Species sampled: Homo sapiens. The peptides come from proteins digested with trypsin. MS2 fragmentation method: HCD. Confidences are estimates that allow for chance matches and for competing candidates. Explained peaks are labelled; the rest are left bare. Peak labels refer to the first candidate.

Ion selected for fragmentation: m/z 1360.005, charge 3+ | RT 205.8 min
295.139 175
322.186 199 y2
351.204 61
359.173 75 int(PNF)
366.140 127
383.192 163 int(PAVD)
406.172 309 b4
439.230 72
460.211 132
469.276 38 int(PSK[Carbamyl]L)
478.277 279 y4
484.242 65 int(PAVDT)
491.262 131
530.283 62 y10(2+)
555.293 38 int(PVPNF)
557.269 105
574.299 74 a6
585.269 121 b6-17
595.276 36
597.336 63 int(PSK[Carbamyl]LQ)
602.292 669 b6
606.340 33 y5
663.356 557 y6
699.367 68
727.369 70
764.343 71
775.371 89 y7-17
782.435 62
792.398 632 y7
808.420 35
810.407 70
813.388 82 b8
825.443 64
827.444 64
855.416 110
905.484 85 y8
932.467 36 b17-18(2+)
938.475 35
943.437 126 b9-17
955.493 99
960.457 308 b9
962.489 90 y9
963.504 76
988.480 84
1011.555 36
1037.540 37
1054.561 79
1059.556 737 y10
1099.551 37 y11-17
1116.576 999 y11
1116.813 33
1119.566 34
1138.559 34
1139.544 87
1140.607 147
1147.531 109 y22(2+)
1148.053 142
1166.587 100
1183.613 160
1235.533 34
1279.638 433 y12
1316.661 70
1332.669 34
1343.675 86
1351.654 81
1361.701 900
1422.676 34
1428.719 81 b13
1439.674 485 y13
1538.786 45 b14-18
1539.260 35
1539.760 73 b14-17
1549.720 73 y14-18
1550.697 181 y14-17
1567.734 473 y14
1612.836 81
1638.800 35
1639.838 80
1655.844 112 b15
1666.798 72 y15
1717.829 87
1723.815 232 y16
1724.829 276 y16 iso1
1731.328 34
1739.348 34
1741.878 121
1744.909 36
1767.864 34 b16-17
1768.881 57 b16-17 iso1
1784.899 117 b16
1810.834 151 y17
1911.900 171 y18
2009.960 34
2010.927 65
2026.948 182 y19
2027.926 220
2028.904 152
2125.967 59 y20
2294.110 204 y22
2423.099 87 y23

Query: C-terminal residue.
R, that is, arginine.

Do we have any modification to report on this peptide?
Yes, carbamylation on K12 and carbamidomethylation on C26.

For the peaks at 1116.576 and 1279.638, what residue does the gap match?
The gap comes to 163.062. The residue that fits is tyrosine (Y), residue mass 163.063.

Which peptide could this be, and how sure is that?
YGGQPVPNFPSK[Carbamyl]LQVEPAVDTSGVQC[Carbamidomethyl]YGPGIEGQGVFR
Estimated probability: 0.90